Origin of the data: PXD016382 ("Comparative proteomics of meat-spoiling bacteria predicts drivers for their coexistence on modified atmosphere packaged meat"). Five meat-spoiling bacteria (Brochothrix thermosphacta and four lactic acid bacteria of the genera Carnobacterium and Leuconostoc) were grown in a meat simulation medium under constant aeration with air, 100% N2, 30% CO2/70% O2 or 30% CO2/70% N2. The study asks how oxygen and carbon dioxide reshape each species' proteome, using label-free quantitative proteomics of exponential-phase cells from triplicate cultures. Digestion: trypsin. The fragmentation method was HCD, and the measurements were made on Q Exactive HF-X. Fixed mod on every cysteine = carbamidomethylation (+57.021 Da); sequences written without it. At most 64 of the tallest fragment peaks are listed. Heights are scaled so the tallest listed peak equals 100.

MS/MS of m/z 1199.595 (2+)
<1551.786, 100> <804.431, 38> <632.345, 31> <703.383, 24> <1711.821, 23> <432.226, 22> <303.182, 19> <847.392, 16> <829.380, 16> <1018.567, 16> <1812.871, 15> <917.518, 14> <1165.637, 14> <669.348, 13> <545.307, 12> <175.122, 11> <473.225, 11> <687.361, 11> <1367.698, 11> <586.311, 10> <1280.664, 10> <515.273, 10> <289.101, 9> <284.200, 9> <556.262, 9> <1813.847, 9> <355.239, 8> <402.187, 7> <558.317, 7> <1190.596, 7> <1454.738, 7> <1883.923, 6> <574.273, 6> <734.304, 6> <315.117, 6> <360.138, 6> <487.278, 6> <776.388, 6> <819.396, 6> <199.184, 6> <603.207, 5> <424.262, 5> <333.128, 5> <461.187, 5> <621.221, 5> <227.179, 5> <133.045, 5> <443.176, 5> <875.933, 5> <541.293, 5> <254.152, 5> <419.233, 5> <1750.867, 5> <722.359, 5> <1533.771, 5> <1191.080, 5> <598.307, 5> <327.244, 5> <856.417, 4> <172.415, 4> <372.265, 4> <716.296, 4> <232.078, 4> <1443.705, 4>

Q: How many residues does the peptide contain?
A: 22 amino acid residues.

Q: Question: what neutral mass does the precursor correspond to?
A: The expression (m/z − 1.00728) × 2 evaluates to 2397.175 Da.

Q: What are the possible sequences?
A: LLGACATCPSSDFTLTASIEQR (0.99)

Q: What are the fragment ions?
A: y14 (1551.79), y7 (804.43), y5 (632.35), y6 (703.38), y15 (1711.82), y3 (432.23), y2 (303.18), b8 (847.39), b8-H2O (829.38), y9 (1018.57), y16 (1812.87), y8 (917.52), y10 (1165.64), b7-H2O (669.35), y4 (545.31), y1 (175.12), b7 (687.36), y12 (1367.70), b6 (586.31), y11 (1280.66), b5 (515.27), internal GAC (289.10), b3 (284.20), b4 (355.24), internal LGAC (402.19), a6 (558.32), y13 (1454.74), y17 (1883.92), internal CAT-H2O (315.12), internal GACA (360.14), a5 (487.28), a8 (819.40), a2 (199.18), internal CAT (333.13), b2 (227.18), immonium C(cam) (133.05), y14-H2O (1533.77), p-NH3 2+ (1191.08), a4 (327.24), y15 2+ (856.42), internal AC (232.08)

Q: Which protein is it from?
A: NifU family protein (CNY62_07385, A0A1D2KG73, Brochothrix thermosphacta), residues 54 to 75; the same sequence is also encoded elsewhere (other genes: 1).

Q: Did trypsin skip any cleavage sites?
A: No missed sites.

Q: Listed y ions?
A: y1, y2, y3, y4, y5, y6, y7, y8, y9, y10, y11, y12, y13, y14, y15, y16 and y17.